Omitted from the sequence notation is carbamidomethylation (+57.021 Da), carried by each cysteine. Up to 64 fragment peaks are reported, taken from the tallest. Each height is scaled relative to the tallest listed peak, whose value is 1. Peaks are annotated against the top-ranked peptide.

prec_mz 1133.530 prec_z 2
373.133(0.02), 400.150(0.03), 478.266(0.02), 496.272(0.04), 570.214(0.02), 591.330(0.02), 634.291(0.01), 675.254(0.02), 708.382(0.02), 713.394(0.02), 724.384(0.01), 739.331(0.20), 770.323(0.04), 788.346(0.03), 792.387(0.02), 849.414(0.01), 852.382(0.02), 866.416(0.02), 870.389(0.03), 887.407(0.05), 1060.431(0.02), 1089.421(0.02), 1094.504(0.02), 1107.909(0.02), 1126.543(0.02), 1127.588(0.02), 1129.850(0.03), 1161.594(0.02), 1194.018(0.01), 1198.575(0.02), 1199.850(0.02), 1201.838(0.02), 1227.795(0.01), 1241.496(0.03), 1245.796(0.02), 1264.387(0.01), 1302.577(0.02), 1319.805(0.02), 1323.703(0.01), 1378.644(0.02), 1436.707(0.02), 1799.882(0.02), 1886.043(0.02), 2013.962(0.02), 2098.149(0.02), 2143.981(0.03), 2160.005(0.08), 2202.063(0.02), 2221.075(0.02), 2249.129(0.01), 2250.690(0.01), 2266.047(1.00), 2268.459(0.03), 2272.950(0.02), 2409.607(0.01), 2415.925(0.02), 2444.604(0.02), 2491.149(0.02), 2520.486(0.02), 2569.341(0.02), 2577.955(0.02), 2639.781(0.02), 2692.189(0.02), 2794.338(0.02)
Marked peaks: 373.133 (b3), 400.150 (y3), 570.214 (b5-H2O), 634.291 (internal PELFM[Oxidation]), 675.254 (b6), 739.331 (y6), 770.323 (b7-H2O), 788.346 (b7), 870.389 (b8-NH3), 887.407 (b8), 1094.504 (y9), 2013.962 (b17), 2143.981 (b18-NH3), 2266.047 (precursor)
Assignment: NEESQSIVWVHAFPELFM[Oxidation]S (90%)
Modifications: oxidation on M18; Theoretical neutral mass: 2265.0412 Da; Intensity explained: 61%; Observed mass: 2265.045 Da; Order taken from the database: N1-E3, S4-S6, W9-V10, H11-F13, P14-L16, M18-S19

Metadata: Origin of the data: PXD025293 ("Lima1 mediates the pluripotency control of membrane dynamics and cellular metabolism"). The material is from Mus musculus. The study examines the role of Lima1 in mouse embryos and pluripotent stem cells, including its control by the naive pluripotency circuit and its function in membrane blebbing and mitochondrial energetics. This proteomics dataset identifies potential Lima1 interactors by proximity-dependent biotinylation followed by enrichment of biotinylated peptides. Recorded for this sample: treatment: proximity-dependent biotinylation of Lima1 interactors; extract: anti-biotin antibody enrichment of biotinylated peptides. The peptides come from proteins digested with trypsin. Which instrument? timsTOF Pro. The peak lists were processed by MaxQuant, which moves fragments of known charge to their 1+ m/z.